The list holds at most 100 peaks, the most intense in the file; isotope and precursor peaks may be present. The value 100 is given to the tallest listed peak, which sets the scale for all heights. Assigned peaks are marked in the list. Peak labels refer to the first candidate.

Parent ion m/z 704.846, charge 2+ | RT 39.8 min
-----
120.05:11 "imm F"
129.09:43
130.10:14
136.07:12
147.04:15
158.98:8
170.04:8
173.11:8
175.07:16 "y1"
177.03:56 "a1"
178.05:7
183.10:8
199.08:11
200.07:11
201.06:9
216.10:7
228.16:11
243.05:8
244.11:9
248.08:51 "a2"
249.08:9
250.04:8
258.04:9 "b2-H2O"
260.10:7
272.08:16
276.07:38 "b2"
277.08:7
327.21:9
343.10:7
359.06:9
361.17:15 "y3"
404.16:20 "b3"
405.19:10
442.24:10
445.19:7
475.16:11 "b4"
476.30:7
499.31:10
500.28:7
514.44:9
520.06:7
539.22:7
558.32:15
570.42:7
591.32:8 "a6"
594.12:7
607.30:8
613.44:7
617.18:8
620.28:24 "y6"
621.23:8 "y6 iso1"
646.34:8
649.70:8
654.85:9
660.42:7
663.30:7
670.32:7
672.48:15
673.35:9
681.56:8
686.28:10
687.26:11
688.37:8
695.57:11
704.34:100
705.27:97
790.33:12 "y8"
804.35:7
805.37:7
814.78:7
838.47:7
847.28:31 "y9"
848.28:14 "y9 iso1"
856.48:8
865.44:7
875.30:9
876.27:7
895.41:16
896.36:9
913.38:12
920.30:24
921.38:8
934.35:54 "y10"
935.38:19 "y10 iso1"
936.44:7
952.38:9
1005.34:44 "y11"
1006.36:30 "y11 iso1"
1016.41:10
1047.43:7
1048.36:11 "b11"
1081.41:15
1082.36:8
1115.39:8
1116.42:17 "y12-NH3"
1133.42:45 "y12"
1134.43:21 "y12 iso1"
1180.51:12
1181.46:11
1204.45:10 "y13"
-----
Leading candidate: [+57.0215]-FAQASGGIGSDSVR (90%)
Chemical formula: C58H93N19O22
Calculated monoisotopic mass: 1407.6743 Da
Backbone bonds with an ion: 9 of 13
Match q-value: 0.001
From protein: ENTH domain-containing protein (A0A913X6F6)
Species: Exaiptasia diaphana
Residues whose order the peaks leave open: G7-I8, G9-D11, S12-V13

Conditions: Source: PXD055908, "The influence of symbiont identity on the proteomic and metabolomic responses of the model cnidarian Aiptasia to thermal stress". Sample origin: Exaiptasia diaphana. The sample: material: host tissue fraction (symbionts removed). Enzymatic digestion was performed using trypsin. Which instrument and fragmentation? Orbitrap Fusion Lumos and HCD. The fragment scans are low resolution (about ±0.5 m/z).